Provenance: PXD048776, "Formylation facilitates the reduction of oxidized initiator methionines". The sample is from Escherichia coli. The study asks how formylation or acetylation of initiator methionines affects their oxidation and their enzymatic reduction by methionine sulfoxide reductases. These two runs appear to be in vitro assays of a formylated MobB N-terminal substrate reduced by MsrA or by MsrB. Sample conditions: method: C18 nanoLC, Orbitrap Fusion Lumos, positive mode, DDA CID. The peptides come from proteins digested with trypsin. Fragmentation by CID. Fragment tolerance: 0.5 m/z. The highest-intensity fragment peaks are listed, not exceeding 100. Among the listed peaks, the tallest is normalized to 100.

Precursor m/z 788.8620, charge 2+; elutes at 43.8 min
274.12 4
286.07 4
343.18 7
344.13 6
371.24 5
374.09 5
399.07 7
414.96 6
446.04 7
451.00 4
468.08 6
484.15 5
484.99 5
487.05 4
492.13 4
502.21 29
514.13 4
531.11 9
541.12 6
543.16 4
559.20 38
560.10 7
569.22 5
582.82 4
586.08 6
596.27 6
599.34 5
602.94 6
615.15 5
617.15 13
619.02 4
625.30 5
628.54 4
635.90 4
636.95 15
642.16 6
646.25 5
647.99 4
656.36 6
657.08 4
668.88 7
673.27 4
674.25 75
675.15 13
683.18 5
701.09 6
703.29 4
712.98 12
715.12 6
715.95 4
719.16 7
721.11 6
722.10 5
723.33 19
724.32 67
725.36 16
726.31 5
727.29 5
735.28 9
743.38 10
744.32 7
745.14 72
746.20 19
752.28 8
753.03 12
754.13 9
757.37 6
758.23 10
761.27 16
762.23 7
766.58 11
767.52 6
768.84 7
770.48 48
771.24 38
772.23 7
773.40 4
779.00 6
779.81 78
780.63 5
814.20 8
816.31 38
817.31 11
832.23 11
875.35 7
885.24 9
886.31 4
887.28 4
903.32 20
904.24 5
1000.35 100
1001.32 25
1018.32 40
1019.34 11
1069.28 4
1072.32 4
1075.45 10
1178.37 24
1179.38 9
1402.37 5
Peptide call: IGDLC(+57.02)W(+15.99)AAGDQQAR
Confidence: 75%
Lower-ranked matches: another sequence or form (25%)
Observed mass: 1575.709 Da
Ion assignments:
374.09: y3
502.21: y4
617.15: y5
674.25: y6
745.14: y7
816.31: y8
1018.32: y9
1178.37: y10
646.25: y11++
286.07: b3
399.07: b4
559.20: b5
761.27: b6
832.23: b7
903.32: b8
1075.45: b10
484.15: y4-H2O
723.33: y13-H2O++
541.12: b5-H2O
743.38: b6-H2O
814.20: b7-H2O
885.24: b8-H2O
371.24: a4
531.11: a5
875.35: a8
779.81: p-H2O++
560.10: b5 13C
675.15: y6 13C
746.20: y7 13C
762.23: b6 13C
817.31: y8 13C
886.31: b8-H2O 13C
904.24: b8 13C
1019.34: y9 13C
1179.38: y10 13C